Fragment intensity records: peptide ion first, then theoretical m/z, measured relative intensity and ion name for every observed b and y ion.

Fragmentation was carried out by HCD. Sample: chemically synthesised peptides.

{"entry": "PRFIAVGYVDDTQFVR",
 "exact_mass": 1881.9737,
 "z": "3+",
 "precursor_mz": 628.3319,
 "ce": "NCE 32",
 "Mz": [175.119, 254.161, 274.187, 293.179, 325.685, 342.713, 371.224, 401.230, 421.256, 452.756, 490.246, 514.314, 549.314, 559.803, 585.351, 617.317, 650.362, 684.419, 741.441, 765.389, 880.416, 893.468, 904.504, 979.484, 1003.572, 1118.599, 1142.548, 1199.569, 1233.626],
 "int": [22, 4, 9, 4, 2, 2, 7, 2, 21, 4, 2, 8, 18, 2, 35, 1, 35, 25, 86, 34, 100, 3, 58, 27, 4, 2, 4, 8, 1],
 "annotation": ["y1", "b2", "y2", "b5++", "y5++", "b6++", "b7++", "b3", "y3", "b8++", "y8++", "b4", "y4", "b10++", "b5", "b11++", "y5", "b6", "b7", "y6", "y7", "y15++", "b8", "y8", "b9", "b10", "y9", "y10", "b11"]}

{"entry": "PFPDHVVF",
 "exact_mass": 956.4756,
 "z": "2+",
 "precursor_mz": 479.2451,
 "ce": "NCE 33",
 "Mz": [166.086, 245.128, 265.155, 297.637, 347.171, 457.208, 501.282, 594.267, 693.336, 713.362, 860.430],
 "int": [98, 45, 98, 92, 44, 14, 7, 100, 19, 36, 14],
 "annotation": ["y1", "b2", "y2", "b5++", "b6++", "b4", "y4", "b5", "b6", "y6", "y7"]}

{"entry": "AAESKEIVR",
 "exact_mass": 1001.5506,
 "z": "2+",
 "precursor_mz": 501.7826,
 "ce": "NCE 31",
 "Mz": [143.081, 175.119, 244.129, 272.124, 274.187, 322.708, 359.156, 366.224, 387.271, 430.745, 466.264, 487.251, 516.314, 616.294, 644.409, 729.378, 731.441, 828.446, 860.484, 931.521],
 "int": [56, 42, 4, 19, 13, 7, 8, 49, 24, 53, 100, 3, 63, 7, 38, 8, 97, 5, 64, 8],
 "annotation": ["b2", "y1", "b5++", "b3", "y2", "y5++", "b4", "y6++", "y3", "y7++", "y8++", "b5", "y4", "b6", "y5", "b7", "y6", "b8", "y7", "y8"]}

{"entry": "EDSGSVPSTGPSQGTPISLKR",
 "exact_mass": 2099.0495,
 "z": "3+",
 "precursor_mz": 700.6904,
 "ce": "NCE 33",
 "Mz": [175.119, 245.077, 303.214, 332.109, 357.237, 416.298, 476.162, 503.330, 575.231, 592.343, 616.414, 620.854, 671.378, 713.467, 714.894, 763.420, 812.954, 814.515, 871.536, 884.981, 928.497, 999.595, 1086.627, 1183.679, 1240.701, 1341.749, 1428.781, 1525.833],
 "int": [10, 6, 3, 2, 4, 2, 3, 7, 2, 7, 1, 10, 14, 27, 9, 100, 7, 4, 20, 2, 4, 5, 4, 8, 7, 2, 1, 3],
 "annotation": ["y1", "b2", "y2", "b3", "y6++", "y3", "b5", "y4", "b6", "y11++", "y5", "y12++", "y13++", "y6", "y14++", "y15++", "y16++", "y7", "y8", "y18++", "y19++", "y9", "y10", "y11", "y12", "y13", "y14", "y15"]}

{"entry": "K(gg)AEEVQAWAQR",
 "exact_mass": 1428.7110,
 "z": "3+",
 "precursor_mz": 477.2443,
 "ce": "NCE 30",
 "Mz": [175.119, 187.611, 280.651, 286.637, 303.178, 314.182, 316.169, 336.172, 374.215, 380.198, 400.201, 435.719, 443.225, 560.294, 572.267, 631.331, 671.336, 759.390, 799.394, 870.432],
 "int": [15, 1, 8, 1, 14, 9, 2, 4, 68, 1, 2, 2, 11, 82, 65, 100, 58, 22, 12, 13],
 "annotation": ["y1", "y3++", "y4++", "b4++", "y2", "b2", "y5++", "b5++", "y3", "y6++", "b6++", "b7++", "b3", "y4", "b4", "y5", "b5", "y6", "b6", "b7"]}

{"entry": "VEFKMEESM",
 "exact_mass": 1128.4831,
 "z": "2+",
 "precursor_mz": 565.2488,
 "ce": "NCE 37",
 "Mz": [150.058, 229.118, 237.090, 366.133, 376.187, 504.282, 626.216, 635.322, 754.311, 764.365, 893.407, 901.379, 1030.422],
 "int": [100, 63, 54, 4, 7, 4, 5, 9, 18, 8, 5, 22, 5],
 "annotation": ["y1", "b2", "y2", "y3", "b3", "b4", "y5", "b5", "y6", "b6", "b7", "y7", "y8"]}

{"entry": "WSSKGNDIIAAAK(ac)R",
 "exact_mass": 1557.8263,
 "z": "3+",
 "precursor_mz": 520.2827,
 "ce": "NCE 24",
 "Mz": [175.119, 244.153, 279.672, 336.214, 345.224, 388.172, 416.262, 444.714, 487.299, 501.256, 536.775, 558.336, 643.365, 671.420, 686.881, 775.337, 888.421, 1001.505, 1072.542],
 "int": [1, 3, 11, 11, 4, 12, 19, 19, 42, 9, 4, 100, 4, 40, 10, 31, 58, 6, 1],
 "annotation": ["y1", "y4++", "y5++", "y6++", "y2", "b7++", "y3", "b8++", "y4", "b9++", "b10++", "y5", "y12++", "y6", "y13++", "b7", "b8", "b9", "b10"]}

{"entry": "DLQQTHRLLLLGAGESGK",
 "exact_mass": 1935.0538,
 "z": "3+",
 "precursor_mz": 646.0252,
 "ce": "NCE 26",
 "Mz": [229.118, 291.166, 440.225, 477.230, 496.767, 548.267, 553.309, 605.289, 607.367, 609.851, 666.393, 675.896, 694.904, 718.373, 726.420, 730.423, 790.449, 823.455, 831.457, 854.479, 944.541],
 "int": [9, 18, 27, 9, 45, 9, 91, 91, 18, 100, 73, 27, 18, 64, 36, 9, 45, 18, 45, 27, 9],
 "annotation": ["b2", "y3", "b7++", "y5", "b8++", "y6", "b9++", "y7", "y12++", "b10++", "b11++", "y13++", "b12++", "y8", "y14++", "b13++", "y15++", "b15++", "y9", "y16++", "y10"]}

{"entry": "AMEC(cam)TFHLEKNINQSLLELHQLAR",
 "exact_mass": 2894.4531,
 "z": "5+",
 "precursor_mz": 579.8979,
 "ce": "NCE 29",
 "Mz": [175.119, 203.085, 246.156, 312.682, 332.127, 359.240, 369.224, 433.746, 487.299, 490.288, 546.830, 590.346, 593.008, 624.358, 636.022, 654.375, 673.716, 711.397, 719.403, 737.442, 767.939, 768.425, 802.108, 824.960, 855.452, 866.484, 898.466, 953.529, 979.568, 1092.652, 1179.684],
 "int": [20, 70, 15, 60, 10, 35, 85, 15, 100, 45, 35, 85, 15, 95, 25, 50, 40, 95, 65, 35, 20, 45, 40, 20, 30, 35, 10, 5, 30, 5, 10],
 "annotation": ["y1", "b2", "y2", "y5++", "b3", "y3", "y6++", "y7++", "y4", "y8++", "y9++", "y10++", "y15+++", "y5", "y16+++", "y11++", "y17+++", "y12++", "y18+++", "y6", "y13++", "y19+++", "y20+++", "y14++", "y21+++", "y7", "y22+++", "y16++", "y8", "y9", "y10"]}

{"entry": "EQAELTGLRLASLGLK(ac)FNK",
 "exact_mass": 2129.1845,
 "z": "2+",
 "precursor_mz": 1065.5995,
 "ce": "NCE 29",
 "Mz": [147.113, 258.108, 261.156, 329.146, 408.224, 458.188, 578.330, 672.320, 720.396, 748.435, 780.467, 837.009, 861.519, 861.991, 901.530, 937.049, 948.551, 992.547, 998.527, 1001.078, 1019.588, 1111.611, 1182.648, 1269.680, 1288.774, 1382.764, 1439.785, 1458.879, 1552.869, 1559.927, 1673.011, 1722.975, 1870.043],
 "int": [21, 22, 93, 10, 100, 24, 91, 9, 20, 62, 12, 47, 13, 26, 22, 51, 46, 10, 24, 48, 9, 8, 63, 23, 22, 64, 21, 28, 62, 36, 10, 68, 31],
 "annotation": ["y1", "b2", "y2", "b3", "y3", "b4", "y4", "b6", "b14++", "y6", "y14++", "y15++", "y7", "b16++", "y16++", "y17++", "y8", "b18++", "b9", "y18++", "y9", "b10", "b11", "b12", "y11", "b13", "b14", "y13", "b15", "y14", "y15", "b16", "b17"]}

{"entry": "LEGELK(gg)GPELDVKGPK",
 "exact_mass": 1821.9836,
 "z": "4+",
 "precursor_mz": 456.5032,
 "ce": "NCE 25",
 "Mz": [147.113, 243.134, 244.166, 264.679, 300.155, 301.187, 322.192, 328.190, 347.198, 392.714, 427.910, 429.198, 429.282, 465.605, 491.782, 508.619, 520.293, 527.626, 542.282, 570.640, 641.362, 643.377, 648.328, 697.904, 756.461, 784.420, 885.504, 1039.578],
 "int": [5, 33, 3, 35, 8, 11, 2, 5, 4, 4, 9, 11, 6, 11, 31, 11, 100, 46, 12, 14, 26, 17, 4, 15, 11, 5, 6, 2],
 "annotation": ["y1", "b2", "y2", "y5++", "b3", "y3", "y6++", "y9+++", "y10+++", "b6++", "y11+++", "b4", "y4", "y12+++", "y9++", "y13+++", "y10++", "y14+++", "b5", "y15+++", "y11++", "y6", "b11++", "y12++", "y7", "b6", "y8", "y10"]}

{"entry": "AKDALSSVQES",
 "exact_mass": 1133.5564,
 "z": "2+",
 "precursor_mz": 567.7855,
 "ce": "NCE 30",
 "Mz": [106.050, 200.139, 235.092, 315.166, 363.151, 386.203, 386.714, 450.743, 462.219, 499.287, 586.320, 636.284, 673.352, 772.420, 900.479, 1029.521],
 "int": [60, 32, 45, 43, 47, 21, 15, 15, 6, 79, 53, 15, 64, 87, 100, 13],
 "annotation": ["y1", "b2", "y2", "b3", "y3", "b4", "b8++", "b9++", "y4", "b5", "b6", "y6", "b7", "b8", "b9", "b10"]}